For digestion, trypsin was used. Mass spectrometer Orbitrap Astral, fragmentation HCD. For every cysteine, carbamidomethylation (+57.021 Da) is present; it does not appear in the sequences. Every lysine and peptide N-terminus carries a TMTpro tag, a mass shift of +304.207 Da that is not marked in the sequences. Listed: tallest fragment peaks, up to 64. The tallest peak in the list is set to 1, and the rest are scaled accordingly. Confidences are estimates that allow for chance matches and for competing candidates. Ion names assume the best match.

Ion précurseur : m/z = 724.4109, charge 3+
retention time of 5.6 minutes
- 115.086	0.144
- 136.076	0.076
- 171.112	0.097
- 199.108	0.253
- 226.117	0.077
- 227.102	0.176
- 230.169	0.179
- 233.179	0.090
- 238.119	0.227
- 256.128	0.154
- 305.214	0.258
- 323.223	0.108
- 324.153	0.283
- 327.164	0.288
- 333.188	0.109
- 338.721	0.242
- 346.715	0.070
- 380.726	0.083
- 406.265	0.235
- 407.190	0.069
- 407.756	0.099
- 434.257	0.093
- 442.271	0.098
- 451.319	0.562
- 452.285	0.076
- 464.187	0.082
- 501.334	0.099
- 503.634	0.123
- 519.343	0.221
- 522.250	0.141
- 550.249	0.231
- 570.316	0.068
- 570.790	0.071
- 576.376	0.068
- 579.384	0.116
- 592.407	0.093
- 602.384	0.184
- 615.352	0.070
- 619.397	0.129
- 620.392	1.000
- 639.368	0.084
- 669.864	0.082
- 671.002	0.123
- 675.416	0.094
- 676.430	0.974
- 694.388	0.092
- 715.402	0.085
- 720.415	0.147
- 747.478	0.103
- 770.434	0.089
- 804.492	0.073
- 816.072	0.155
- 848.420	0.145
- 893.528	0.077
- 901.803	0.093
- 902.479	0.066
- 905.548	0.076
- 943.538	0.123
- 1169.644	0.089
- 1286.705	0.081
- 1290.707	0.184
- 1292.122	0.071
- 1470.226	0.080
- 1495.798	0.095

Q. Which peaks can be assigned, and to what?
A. 451.319: y1 | 579.384: y2 | 676.430: y3 | 338.721: y3++ | 747.478: y4 | 804.492: y5 | 905.548: y6 | 406.265: b1 | 519.343: b2 | 620.392: b3 | 943.538: b6 | 1169.644: b8 | 1495.798: b12 | 501.334: b2-H2O | 602.384: b3-H2O | 592.407: a3 | 171.112: internal TP-CO | 199.108: internal TP | 226.117: internal PQ | 227.102: internal PE | 238.119: internal PTG-H2O | 256.128: internal PTG | 327.164: internal PTGA | 550.249: internal PPEPE | 305.214: cleaved tag

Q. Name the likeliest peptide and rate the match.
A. TITPPEPEPTGAPQK, probability 0.99